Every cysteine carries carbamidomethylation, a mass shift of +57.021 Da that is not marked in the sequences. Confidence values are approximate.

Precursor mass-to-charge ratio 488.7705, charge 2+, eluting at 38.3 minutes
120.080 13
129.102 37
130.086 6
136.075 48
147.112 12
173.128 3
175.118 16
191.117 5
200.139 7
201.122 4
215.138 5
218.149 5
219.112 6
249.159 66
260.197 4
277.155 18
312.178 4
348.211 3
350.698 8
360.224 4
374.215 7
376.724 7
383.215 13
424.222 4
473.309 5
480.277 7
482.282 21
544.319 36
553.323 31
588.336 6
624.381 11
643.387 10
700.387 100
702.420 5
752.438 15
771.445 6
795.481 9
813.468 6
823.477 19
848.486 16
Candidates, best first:
* YIFAVAHR, confident
Error: -2.6 ppm | From protein: NADH dehydrogenase [ubiquinone] 1 alpha subcomplex subunit 9, mitochondrial (NDUFA9, Q16795) | Position in protein: 279-286 | Order not fixed by the main ion series: none
Fragment ions: 700.387 = y6, 249.159 = a2, 136.075 = Y immonium, 553.323 = y5, 482.282 = y4, 277.155 = b2, 175.118 = y1, 383.215 = y3, 120.080 = F immonium, 350.698 = y6^2, 219.112 = int FA, 813.468 = y7, 191.117 = int FA-28, 312.178 = y2, 424.222 = b3

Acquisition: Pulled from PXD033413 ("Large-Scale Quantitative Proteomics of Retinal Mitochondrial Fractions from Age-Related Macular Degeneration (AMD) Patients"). Taxon: Homo sapiens. Recorded for this sample: material: retinal pigment epithelium, organelle-enriched fraction; clinical group: early AMD (Minnesota Grading System stage 2). Digestion: trypsin. The mass spectrometer used for acquisition was Orbitrap Fusion Lumos.